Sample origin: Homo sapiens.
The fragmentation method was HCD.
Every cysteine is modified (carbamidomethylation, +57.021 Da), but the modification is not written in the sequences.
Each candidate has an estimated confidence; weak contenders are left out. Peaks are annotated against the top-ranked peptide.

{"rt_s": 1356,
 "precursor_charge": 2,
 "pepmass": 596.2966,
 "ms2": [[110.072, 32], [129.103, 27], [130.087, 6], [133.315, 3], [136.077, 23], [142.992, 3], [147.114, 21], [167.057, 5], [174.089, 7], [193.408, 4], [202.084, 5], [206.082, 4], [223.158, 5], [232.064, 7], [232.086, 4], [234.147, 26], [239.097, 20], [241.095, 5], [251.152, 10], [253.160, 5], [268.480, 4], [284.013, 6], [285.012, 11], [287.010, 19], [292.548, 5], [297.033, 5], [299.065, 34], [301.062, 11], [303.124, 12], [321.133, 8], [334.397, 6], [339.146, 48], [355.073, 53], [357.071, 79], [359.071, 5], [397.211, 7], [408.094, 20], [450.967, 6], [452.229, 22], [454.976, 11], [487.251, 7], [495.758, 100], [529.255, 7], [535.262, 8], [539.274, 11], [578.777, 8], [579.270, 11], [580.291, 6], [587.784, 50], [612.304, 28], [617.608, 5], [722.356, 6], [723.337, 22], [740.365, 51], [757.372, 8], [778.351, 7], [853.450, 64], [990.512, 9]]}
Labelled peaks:
147.114,y1 +K
234.147,y2 +S
397.211,y3 +Y
612.304,y5 +TN
740.365,y6 +Q
853.450,y7 +L
990.512,y8 +H
495.758,y8^2
539.274,y9^2 +S
202.084,b2 +NS
339.146,b3 +H
452.229,b4 +L
580.291,b5 +Q
129.103,y1-H2O
130.087,y1-NH3
722.356,y6-H2O
723.337,y6-NH3
321.133,b3-H2O
778.351,b7-NH3
174.089,a2
587.784,precursor-NH3^2
223.158,int. HL-CO
251.152,int. HL
110.072,immonium H
136.077,immonium Y
Candidate sequences:
1. NSHLQTNYSK	99%
Modifications: none
Chemical formula: C50H78N16O18
Matched intensity: 60%
Cleavages seen: 8 of 9
Measured neutral mass: 1190.579 Da
Residues the ladder does not order: T6-N7